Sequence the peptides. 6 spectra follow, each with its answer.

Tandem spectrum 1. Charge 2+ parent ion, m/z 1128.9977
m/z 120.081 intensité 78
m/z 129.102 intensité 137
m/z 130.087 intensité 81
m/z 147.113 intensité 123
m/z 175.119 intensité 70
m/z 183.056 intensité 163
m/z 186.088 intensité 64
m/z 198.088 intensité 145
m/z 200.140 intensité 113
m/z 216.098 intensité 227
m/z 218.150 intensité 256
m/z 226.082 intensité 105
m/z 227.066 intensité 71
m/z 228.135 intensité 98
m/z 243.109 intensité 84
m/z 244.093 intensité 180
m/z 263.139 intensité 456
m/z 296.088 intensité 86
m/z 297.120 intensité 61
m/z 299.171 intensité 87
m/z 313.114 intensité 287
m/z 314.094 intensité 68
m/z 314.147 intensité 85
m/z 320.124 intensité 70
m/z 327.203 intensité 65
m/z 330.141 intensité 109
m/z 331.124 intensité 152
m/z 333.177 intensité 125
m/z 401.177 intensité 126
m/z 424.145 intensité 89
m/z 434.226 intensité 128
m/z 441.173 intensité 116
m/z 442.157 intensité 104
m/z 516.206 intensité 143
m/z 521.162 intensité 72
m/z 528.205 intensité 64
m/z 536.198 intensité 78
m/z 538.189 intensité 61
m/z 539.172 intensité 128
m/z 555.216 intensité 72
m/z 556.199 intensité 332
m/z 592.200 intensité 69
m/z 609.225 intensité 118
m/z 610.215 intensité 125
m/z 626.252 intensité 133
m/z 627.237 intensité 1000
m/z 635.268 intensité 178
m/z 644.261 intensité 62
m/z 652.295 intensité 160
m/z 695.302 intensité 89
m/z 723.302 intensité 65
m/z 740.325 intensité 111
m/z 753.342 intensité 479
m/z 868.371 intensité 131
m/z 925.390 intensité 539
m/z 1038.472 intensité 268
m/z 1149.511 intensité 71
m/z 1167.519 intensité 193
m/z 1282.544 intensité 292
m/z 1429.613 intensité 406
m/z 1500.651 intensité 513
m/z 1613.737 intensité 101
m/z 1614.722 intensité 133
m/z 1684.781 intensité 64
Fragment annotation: y1 at 147.113, y2 at 218.150, y3 at 333.177, y4 at 434.226, y5 at 652.295, y6 at 753.342, y7 at 868.371, y8 at 925.390, y9 at 1038.472, y10 at 1167.519, y11 at 1282.544, y12 at 1429.613, y13 at 1500.651, y14 at 1613.737, y15 at 1684.781, b2 at 244.093, b3 at 331.124, b6 at 644.261, y1-H2O at 129.102, y1-NH3 at 130.087, y2-H2O at 200.140, y5-NH3 at 635.268, y10-H2O at 1149.511, b2-H2O at 226.082, b2-NH3 at 227.066, b3-H2O at 313.114, b4-H2O at 441.173, b4-NH3 at 442.157, b5-H2O at 555.216, b5-NH3 at 556.199, b6-H2O at 626.252, b6-NH3 at 627.237, b7-NH3 at 740.325, a2 at 216.098, internal-NA at 186.088, internal-QN at 243.109, internal-NAL at 299.171, internal-QNA at 314.147, internal-TW[Dioxidation] at 320.124, internal-SQN at 330.141, internal-SQNA at 401.177, internal-DTW[Dioxidation]T at 536.198, imm(F) at 120.081
Sequence: QDSQNALAFDELGDTW[Dioxidation]TDAK
Probability: 90%
PTMs: dioxidation on W16
Formula: C95H141N25O39
Monoisotopic mass: 2255.9818 Da
Share of listed intensity explained: 77%
Neutral mass: 2255.981 Da

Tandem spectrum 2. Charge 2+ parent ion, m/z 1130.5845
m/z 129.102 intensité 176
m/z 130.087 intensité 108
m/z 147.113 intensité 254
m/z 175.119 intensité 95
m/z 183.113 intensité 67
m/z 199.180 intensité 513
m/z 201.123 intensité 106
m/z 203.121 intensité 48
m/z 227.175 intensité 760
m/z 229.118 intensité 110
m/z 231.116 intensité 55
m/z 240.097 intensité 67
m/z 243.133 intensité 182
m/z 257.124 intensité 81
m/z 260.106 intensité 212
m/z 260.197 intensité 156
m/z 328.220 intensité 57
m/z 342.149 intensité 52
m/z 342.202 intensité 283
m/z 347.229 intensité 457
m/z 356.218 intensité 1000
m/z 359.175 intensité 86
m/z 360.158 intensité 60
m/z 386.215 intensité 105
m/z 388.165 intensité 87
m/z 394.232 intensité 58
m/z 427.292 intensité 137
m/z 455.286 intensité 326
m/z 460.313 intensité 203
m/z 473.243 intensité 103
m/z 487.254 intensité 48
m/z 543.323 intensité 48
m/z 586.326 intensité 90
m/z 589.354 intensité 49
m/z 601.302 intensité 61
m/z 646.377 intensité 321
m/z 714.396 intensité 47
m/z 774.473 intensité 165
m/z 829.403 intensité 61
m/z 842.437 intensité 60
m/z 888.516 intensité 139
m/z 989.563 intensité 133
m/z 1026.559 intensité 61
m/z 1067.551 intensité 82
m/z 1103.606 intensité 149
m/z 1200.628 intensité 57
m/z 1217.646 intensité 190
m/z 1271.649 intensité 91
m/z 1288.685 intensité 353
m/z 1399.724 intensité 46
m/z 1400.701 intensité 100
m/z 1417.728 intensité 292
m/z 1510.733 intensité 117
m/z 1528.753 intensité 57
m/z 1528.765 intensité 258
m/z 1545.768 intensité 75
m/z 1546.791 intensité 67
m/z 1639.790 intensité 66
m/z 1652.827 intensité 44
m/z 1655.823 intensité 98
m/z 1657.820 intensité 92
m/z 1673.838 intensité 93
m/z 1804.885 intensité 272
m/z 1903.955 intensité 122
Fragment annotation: y1 at 147.113, y2 at 260.197, y3 at 347.229, y4 at 460.313, y5 at 589.354, y6 at 646.377, y7 at 774.473, y8 at 888.516, y9 at 989.563, y10 at 1103.606, y11 at 1217.646, y12 at 1288.685, y13 at 1417.728, y15 at 1673.838, y16 at 1804.885, y17 at 1903.955, b2 at 227.175, b3 at 356.218, b4 at 455.286, b5 at 586.326, b7 at 842.437, y1-H2O at 129.102, y1-NH3 at 130.087, y11-NH3 at 1200.628, y12-NH3 at 1271.649, y13-H2O at 1399.724, y13-NH3 at 1400.701, y14-NH3 at 1528.765, y15-H2O at 1655.823, a2 at 199.180, a3 at 328.220, a4 at 427.292, internal-IS-H2O at 183.113, internal-IS at 201.123, internal-VM-CO at 203.121, internal-EV at 229.118, internal-VM at 231.116, internal-LE at 243.133, internal-QQ at 257.124, internal-MQ at 260.106, internal-EVM-H2O at 342.149, internal-LEV at 342.202, internal-VMQ at 359.175, internal-EVM at 360.158, internal-MQQ at 388.165, internal-LEVM at 473.243
Sequence: ILEVMQQEANNTNKGEISLK with an M+1 precursor
Probability: 99%
PTMs: none
Formula: C95H163N27O34S
Monoisotopic mass: 2258.1576 Da
Share of listed intensity explained: 88%
Neutral mass: 2259.154 Da (M+1 peak)

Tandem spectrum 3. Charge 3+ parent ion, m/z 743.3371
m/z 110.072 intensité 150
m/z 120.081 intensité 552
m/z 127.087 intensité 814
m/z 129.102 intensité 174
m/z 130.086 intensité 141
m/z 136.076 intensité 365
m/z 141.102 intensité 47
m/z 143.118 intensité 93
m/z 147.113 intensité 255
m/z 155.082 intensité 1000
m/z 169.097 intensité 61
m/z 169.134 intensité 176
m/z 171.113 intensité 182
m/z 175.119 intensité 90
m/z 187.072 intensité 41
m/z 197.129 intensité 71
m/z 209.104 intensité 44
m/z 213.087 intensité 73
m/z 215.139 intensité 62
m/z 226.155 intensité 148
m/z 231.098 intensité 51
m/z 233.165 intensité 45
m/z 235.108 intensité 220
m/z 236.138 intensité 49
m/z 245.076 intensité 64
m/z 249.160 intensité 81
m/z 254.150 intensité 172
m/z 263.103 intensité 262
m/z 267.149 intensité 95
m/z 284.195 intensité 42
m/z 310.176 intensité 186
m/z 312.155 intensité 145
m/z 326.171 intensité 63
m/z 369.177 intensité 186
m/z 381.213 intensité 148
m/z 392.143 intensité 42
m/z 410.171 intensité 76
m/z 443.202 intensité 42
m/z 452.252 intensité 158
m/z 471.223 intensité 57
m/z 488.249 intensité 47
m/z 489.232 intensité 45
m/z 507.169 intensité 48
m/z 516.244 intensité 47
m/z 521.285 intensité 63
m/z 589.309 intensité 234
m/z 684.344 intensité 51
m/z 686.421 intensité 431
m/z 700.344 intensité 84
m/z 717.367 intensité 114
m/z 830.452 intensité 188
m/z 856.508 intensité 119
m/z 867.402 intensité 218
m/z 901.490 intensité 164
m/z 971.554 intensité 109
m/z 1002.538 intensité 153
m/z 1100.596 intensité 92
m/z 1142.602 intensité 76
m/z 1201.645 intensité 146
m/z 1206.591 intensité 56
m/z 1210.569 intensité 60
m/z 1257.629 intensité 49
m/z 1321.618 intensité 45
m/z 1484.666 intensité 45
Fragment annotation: y1 at 147.113, y2 at 310.176, y3 at 381.213, y4 at 452.252, y5 at 589.309, y6 at 717.367, y7 at 830.452, y8 at 901.490, y9 at 1002.538, y11 at 1206.591, y12 at 1321.618, b2 at 155.082, b3 at 254.150, b4 at 369.177, b5 at 516.244, y1-H2O at 129.102, y1-NH3 at 130.086, y6-NH3 at 700.344, y11-CH4SO at 1142.602, y12-CH4SO at 1257.629, b3-H2O at 236.138, a2 at 127.087, a3 at 226.155, a5 at 488.249, internal-PV-CO at 169.134, internal-PV at 197.129, internal-HA at 209.104, internal-AY at 235.108, internal-DE at 245.076, internal-DF at 263.103, internal-PVD at 312.155, internal-FDE at 392.143, internal-DFF at 410.171, internal-HAAY at 443.202, internal-FDEN[Deamidated] at 507.169, imm(H) at 110.072, imm(F) at 120.081, imm(Y) at 136.076
Sequence: GPVDFFDEN[Deamidated]GM[Oxidation]TALQHAAYK
Probability: 98%
PTMs: deamidation on N9 and oxidation on M11
Formula: C99H142N24O33S
Monoisotopic mass: 2226.9892 Da
Share of listed intensity explained: 74%
Neutral mass: 2226.989 Da

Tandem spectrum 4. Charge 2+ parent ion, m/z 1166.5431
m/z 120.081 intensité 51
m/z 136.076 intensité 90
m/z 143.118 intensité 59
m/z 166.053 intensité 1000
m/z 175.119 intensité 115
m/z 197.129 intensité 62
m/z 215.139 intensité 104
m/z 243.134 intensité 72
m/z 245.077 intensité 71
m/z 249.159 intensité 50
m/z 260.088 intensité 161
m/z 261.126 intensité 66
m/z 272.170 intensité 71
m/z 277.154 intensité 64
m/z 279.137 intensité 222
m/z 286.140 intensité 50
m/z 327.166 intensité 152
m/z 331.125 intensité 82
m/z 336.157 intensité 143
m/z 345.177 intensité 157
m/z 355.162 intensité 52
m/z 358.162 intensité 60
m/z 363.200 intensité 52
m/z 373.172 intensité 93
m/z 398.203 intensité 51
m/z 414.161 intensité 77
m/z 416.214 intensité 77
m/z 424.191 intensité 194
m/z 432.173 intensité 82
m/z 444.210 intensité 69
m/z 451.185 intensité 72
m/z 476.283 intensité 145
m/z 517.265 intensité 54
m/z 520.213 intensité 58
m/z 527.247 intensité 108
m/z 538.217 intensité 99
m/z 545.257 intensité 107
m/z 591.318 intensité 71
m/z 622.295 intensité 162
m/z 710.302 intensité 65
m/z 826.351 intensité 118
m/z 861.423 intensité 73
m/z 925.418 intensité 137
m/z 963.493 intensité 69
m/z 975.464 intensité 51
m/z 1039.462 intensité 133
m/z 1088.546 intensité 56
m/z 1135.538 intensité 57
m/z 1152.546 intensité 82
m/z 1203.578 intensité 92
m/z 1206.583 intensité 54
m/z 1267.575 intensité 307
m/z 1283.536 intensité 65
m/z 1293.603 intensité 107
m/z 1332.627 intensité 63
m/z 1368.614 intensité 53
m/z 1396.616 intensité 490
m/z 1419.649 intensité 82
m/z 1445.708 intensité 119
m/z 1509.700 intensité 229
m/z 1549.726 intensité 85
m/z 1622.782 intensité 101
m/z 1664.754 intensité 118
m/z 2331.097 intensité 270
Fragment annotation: y1 at 175.119, y3 at 363.200, y4 at 476.283, y5 at 591.318, y8 at 963.493, y10 at 1135.538, y11 at 1206.583, y12 at 1293.603, y15 at 1549.726, y16 at 1664.754, b2 at 277.154, b3 at 424.191, a2 at 249.159, imm(Y) at 136.076
Sequence: YLM[Oxidation]LEN[Deamidated]GAQSAGDC[Carbamidomethyl]LVDLTSR with an M+2 precursor
Probability: 90%
PTMs: oxidation on M3, deamidation on N6 and carbamidomethylation on C14
Formula: C96H156N26O37S2
Monoisotopic mass: 2329.0566 Da
Share of listed intensity explained: 17%
Neutral mass: 2331.072 Da (M+2 peak)

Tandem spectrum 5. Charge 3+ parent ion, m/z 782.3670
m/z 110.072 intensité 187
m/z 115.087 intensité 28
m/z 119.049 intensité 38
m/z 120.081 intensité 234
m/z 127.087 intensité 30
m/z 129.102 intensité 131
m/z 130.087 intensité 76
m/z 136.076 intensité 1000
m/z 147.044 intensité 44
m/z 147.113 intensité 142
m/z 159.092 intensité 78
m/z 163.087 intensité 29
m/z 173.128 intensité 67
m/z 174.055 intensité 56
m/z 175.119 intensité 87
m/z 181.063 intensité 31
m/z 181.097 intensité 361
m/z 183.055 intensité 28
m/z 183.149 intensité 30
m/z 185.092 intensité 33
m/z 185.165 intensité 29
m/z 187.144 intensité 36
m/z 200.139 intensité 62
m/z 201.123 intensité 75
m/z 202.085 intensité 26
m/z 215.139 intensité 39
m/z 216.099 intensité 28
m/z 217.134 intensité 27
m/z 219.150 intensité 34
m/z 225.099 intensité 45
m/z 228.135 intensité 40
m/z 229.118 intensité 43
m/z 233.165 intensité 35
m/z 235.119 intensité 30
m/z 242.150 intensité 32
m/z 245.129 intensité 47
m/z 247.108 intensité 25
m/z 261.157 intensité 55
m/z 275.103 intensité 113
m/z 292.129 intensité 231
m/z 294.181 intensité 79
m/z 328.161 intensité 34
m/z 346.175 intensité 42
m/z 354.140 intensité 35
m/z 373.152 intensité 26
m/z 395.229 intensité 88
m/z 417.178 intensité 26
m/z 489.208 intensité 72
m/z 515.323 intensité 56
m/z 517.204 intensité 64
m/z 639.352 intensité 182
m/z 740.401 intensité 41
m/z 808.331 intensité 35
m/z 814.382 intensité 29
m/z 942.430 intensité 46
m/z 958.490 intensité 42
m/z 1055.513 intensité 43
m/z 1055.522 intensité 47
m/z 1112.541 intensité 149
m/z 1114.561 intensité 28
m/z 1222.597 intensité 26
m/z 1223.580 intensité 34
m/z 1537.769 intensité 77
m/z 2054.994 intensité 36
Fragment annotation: y1 at 147.113, y2 at 294.181, y3 at 395.229, y5 at 639.352, y6 at 740.401, y8 at 1055.522, y9 at 1112.541, y13 at 1537.769, b2 at 292.129, b6 at 808.331, y1-H2O at 129.102, y1-NH3 at 130.087, y10-H2O at 1222.597, y10-NH3 at 1223.580, b2-NH3 at 275.103, internal-SI-CO at 173.128, internal-PS at 185.092, internal-SI at 201.123, internal-PF-CO at 217.134, internal-HP at 235.119, internal-IQ at 242.150, internal-PF at 245.129, internal-TPF at 346.175, internal-TDH at 354.140, internal-GPW[Dioxidation] at 373.152, internal-PW[Dioxidation]T at 417.178, internal-YTDH at 517.204, imm(H) at 110.072, imm(F) at 120.081, imm(Y) at 136.076, imm(W) at 159.092
Sequence: YQYTDHPSIQGPW[Dioxidation]TPFTFK
Probability: 90%
PTMs: dioxidation on W13
Formula: C111H149N25O32
Monoisotopic mass: 2344.0800 Da
Share of listed intensity explained: 68%
Neutral mass: 2344.079 Da

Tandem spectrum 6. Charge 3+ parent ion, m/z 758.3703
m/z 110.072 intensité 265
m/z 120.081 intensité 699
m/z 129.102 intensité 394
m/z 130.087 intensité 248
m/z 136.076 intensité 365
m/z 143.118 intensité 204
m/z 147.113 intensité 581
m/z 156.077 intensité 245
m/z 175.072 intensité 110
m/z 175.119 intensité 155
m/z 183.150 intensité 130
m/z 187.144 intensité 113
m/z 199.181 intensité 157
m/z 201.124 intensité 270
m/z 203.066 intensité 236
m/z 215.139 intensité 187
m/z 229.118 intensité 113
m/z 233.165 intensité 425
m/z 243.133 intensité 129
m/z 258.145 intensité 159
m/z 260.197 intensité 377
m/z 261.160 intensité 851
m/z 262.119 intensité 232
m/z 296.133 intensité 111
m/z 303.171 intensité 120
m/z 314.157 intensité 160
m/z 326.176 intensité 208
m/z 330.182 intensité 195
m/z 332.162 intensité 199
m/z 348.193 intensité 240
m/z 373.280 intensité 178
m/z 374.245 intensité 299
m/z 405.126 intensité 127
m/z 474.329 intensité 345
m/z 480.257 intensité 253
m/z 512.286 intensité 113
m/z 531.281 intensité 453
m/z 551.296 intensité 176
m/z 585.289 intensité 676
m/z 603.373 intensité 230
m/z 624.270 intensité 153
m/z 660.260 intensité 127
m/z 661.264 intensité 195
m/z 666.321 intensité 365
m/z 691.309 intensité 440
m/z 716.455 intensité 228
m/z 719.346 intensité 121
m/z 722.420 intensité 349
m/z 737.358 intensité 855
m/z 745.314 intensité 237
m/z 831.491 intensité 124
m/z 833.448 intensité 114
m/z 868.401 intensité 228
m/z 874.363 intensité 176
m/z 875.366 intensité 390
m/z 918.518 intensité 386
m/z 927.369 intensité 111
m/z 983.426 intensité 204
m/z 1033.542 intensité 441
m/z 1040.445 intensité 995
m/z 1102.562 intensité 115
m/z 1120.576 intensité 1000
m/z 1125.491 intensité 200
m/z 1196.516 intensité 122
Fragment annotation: y1 at 147.113, y2 at 260.197, y3 at 373.280, y3(2+) at 187.144, y4 at 474.329, y5 at 603.373, y6 at 716.455, y7 at 831.491, y8 at 918.518, y9 at 1033.542, y10 at 1120.576, b5 at 480.257, b6 at 551.296, b7 at 666.321, b8 at 737.358, b9 at 868.401, b10 at 983.426, b11 at 1040.445, y1-H2O at 129.102, y1-NH3 at 130.087, y10-H2O at 1102.562, b8-H2O at 719.346, internal-SD-CO at 175.072, internal-LS at 201.124, internal-SD at 203.066, internal-TL at 215.139, internal-DL at 229.118, internal-LE at 243.133, internal-GLS at 258.145, internal-ASH at 296.133, internal-SDSD at 405.126, imm(H) at 110.072
Sequence: IASHAADAMDGLSDSDLETLLK
Probability: 99%
PTMs: none
Formula: C95H157N25O37S
Monoisotopic mass: 2272.0893 Da
Share of listed intensity explained: 53%
Neutral mass: 2272.089 Da
Peptide ends: one end was not made by the enzyme

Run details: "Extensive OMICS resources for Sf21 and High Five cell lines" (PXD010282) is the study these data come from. The study covers Spodoptera frugiperda and Trichoplusia ni. Proteins were cut into peptides with trypsin. Charge deconvolution was applied to those fragments whose charge was readable.